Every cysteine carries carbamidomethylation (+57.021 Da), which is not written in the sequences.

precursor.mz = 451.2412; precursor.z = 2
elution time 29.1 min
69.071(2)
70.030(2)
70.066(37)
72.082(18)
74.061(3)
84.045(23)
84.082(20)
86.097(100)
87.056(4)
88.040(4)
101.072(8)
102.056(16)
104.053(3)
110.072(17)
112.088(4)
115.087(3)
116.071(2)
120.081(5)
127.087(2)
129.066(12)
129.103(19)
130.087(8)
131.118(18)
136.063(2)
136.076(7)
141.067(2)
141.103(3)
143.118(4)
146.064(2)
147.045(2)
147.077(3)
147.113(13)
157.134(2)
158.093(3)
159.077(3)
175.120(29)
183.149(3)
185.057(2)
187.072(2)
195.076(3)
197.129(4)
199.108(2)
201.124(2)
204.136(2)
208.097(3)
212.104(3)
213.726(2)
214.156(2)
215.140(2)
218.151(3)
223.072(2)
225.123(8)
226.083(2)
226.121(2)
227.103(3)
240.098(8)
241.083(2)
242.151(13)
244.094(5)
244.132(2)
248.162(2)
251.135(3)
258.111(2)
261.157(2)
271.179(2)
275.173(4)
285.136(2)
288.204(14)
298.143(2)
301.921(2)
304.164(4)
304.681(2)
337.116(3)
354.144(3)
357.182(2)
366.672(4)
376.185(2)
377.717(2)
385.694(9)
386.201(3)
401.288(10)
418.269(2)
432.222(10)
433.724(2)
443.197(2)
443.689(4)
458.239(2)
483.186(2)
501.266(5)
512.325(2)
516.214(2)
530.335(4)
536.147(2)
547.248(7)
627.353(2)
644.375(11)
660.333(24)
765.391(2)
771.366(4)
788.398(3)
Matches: {"LQLDQER": "95%"}
Elemental formula: C37H64N12O14
Precursor error: +1.5 ppm
Intensity explained: 42%
Backbone bonds with an ion: 6 of 6
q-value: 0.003
Protein's organism: Homo sapiens
Measured neutral mass: 900.468 Da
Order not fixed by the main ion series: none
Annotated peaks: 84.045 = imm E-H2O, 86.097 = imm L/I, 88.040 = imm D, 101.072 = imm Q, 102.056 = imm E, 112.088 = imm R-NH3, 158.093 = y1-NH3, 175.120 = y1, 214.156 = a2, 225.123 = b2-NH3, 242.151 = b2, 304.164 = y2, 385.694 = y6-H2O^2, 432.222 = y3, 547.248 = y4, 660.333 = y5, 771.366 = y6-NH3, 788.398 = y6

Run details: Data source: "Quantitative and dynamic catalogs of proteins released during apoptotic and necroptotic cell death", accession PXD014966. The biological source of the sample is Homo sapiens. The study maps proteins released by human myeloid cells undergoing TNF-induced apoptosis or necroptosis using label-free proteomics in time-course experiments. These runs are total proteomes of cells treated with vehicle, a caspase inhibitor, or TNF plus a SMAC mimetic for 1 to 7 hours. Conditions of this sample: time: 7 h; method: label-free. Protease: trypsin. MS/MS fragmentation: HCD.